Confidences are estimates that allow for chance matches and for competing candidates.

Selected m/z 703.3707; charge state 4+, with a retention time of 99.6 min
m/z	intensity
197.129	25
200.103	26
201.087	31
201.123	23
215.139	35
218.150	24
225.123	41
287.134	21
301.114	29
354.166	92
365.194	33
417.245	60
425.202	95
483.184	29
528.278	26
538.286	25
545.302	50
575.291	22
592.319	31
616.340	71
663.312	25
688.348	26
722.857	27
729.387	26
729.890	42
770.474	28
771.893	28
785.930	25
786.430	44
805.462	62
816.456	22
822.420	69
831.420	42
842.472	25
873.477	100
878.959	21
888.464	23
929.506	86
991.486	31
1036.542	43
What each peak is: 873.48 y9, 616.34 y6, 822.42 b23+++, 417.25 y4, 545.30 y5, 1036.54 y10, 831.42 b15++, 215.14 TL internal, 365.19 b3, 592.32 b5, 771.89 b14-H2O++, 722.86 b13-NH3++, 528.28 y5-NH3, 200.10 QA internal, 197.13 TL-H2O internal, 218.15 y2, 201.12 y2-NH3, 816.46 y8, 575.29 b5-NH3, 878.96 b16-H2O++, 287.13 QAS internal
What it could be:
#1 LNHQVLGFEHQASVTLYGLSAQAQAK (highly likely)
Theoretical neutral mass: 2809.4511 Da | Mass error: +0.9 ppm | Cleavages seen: 11 of 25 | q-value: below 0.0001 | Residues the ladder does not order: L1-H3, Q4-V5, L6-T15, L19-S20, A25-K26

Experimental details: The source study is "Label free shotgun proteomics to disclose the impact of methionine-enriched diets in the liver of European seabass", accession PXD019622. Derived from Dicentrarchus labrax. The peptides come from proteins digested with trypsin. The instrument in this experiment was Q Exactive.